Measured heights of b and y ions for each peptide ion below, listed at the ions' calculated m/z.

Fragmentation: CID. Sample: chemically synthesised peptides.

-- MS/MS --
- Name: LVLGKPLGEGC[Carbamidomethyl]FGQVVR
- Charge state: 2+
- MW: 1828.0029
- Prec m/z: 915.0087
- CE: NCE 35
mass/charge  Height [%]  label
326.24  2  b3
383.27  2  b4
511.36  4  b5
558.34  3  y5
608.41  1  b6
659.83  6  y12 2+
705.40  3  y6
721.50  5  b7
723.88  4  y13 2+
752.39  13  y14 2+
778.52  1  b8
808.93  17  y15 2+
858.47  5  y16 2+
865.43  11  y7
907.56  2  b9
922.46  8  y8
1051.50  4  y9
1108.52  13  y10
1221.60  4  y11
1271.68  4  b12
1318.66  100  y12
1446.75  1  y13
1503.77  3  y14
1654.90  3  b16

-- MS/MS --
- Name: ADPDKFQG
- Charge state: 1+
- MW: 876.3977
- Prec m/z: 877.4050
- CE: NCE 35
mass/charge  Height [%]  label
479.26  3  y4
527.25  3  b5
594.29  1  y5
674.31  18  b6
691.34  100  y6
802.37  15  b7

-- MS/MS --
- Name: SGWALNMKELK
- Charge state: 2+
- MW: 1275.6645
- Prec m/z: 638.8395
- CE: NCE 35
mass/charge  Height [%]  label
260.20  17  y2
331.14  38  b3
381.71  2  y6 2+
389.24  19  y3
402.18  51  b4
438.25  6  y7 2+
444.72  4  b8 2+
473.77  5  y8 2+
509.24  6  b9 2+
515.26  40  b5
517.33  7  y4
565.79  13  b10 2+
566.81  73  y9 2+
595.32  16  y10 2+
648.37  1  y5
760.34  4  b7
762.42  100  y6
875.50  81  y7
888.44  23  b8
946.54  67  y8
1017.48  23  b9
1130.57  49  b10
1132.62  9  y9

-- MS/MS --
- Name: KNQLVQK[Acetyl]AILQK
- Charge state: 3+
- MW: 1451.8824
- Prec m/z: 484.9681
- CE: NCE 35
mass/charge  Height [%]  label
147.11  14  y1
242.65  17  b4 2+
243.15  7  b2
251.17  5  y4 2+
275.17  12  y2
286.69  6  y5 2+
292.18  21  b5 2+
356.21  28  b6 2+
371.20  21  b3
371.74  12  y6 2+
388.26  49  y3
435.77  100  y7 2+
441.26  87  b7 2+
476.78  63  b8 2+
501.34  51  y4
533.32  57  b9 2+
541.85  5  y9 2+
572.38  69  y5
583.36  86  b5
589.87  28  b10 2+
605.88  3  y10 2+
653.90  93  b11 2+
662.90  11  y11 2+
711.41  6  b6
742.48  40  y6
870.54  14  y7
881.52  6  b7
952.56  6  b8
969.61  1  y8